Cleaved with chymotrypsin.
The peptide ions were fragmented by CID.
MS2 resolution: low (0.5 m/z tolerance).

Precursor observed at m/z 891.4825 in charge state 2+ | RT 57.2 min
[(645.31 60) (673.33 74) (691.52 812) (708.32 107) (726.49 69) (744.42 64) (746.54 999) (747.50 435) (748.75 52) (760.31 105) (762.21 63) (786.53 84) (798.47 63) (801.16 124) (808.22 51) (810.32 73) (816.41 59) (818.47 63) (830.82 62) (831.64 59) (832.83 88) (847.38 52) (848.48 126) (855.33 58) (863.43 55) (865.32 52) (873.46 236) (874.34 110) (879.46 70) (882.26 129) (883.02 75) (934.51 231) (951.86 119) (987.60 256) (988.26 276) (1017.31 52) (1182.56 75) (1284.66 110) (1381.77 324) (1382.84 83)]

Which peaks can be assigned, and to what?
y6 at 708.32, y8 +PE at 934.51, y12 at 1284.66, y13 +P at 1381.77, y13²⁺ at 691.52, b10 at 848.48, b16²⁺ at 744.42, b17²⁺ +I at 801.16, precursor-H2O²⁺ at 882.26, y13 13C at 1382.84

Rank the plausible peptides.
GKGSAPPGPVPEGSIRIY
Confidence: 99%

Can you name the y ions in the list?
y6, y8, y12 and y13.

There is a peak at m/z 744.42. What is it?
For m/z 744.42, the assignment is b16²⁺: the first 16 residues (GKGSAPPGPVPEGSIR), charge 2+.

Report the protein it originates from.
Glutathione S-transferase omega-1 (GSTO1, P78417), residues 10 to 27.

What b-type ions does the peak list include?
b10, b16 and b17.